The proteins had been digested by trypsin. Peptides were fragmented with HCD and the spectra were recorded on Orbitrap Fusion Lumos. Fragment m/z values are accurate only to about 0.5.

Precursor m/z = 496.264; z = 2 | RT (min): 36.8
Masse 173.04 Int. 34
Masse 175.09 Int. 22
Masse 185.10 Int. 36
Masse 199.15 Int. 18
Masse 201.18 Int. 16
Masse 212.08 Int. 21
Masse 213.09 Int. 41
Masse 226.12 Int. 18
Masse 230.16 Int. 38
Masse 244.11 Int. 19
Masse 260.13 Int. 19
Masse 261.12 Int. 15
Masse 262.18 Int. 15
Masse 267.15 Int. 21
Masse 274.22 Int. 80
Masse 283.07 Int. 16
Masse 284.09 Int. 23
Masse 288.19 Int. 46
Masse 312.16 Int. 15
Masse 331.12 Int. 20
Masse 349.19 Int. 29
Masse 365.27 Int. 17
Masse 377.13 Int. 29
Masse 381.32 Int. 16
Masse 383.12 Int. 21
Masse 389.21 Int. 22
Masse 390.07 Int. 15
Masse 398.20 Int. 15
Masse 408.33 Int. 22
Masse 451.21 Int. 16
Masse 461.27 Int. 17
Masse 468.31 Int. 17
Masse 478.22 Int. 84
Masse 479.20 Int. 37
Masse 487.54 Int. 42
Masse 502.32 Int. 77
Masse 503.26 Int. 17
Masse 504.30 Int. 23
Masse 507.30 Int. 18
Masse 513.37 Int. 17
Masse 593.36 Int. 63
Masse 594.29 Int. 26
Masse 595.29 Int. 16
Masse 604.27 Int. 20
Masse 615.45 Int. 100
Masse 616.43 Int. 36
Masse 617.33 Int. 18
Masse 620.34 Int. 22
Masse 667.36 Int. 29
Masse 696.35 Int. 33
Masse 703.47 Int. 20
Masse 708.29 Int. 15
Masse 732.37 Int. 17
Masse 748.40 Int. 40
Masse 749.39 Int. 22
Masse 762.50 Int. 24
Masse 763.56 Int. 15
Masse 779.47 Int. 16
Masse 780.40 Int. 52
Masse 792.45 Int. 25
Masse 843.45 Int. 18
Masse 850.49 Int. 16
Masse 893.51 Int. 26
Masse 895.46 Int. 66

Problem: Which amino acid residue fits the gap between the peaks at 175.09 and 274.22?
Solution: Between the peaks lies a gap of 99.13, matching valine (V), for which the residue mass is 99.07.

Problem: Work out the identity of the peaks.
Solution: 175.09 (y1) | 274.22 (y2) | 389.21 (y3) | 502.32 (y4) | 615.45 (y5) | 762.50 (y6) | 173.04 (b2) | 230.16 (b3) | 377.13 (b4) | 212.08 (b3-H2O) | 349.19 (a4) | 487.54 (parent-H2O^2) | 503.26 (y4+i) | 616.43 (y5+i) | 763.56 (y6+i)

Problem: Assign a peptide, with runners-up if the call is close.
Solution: DGGFLLDVR (confident, 99%)

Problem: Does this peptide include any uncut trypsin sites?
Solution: Zero missed sites.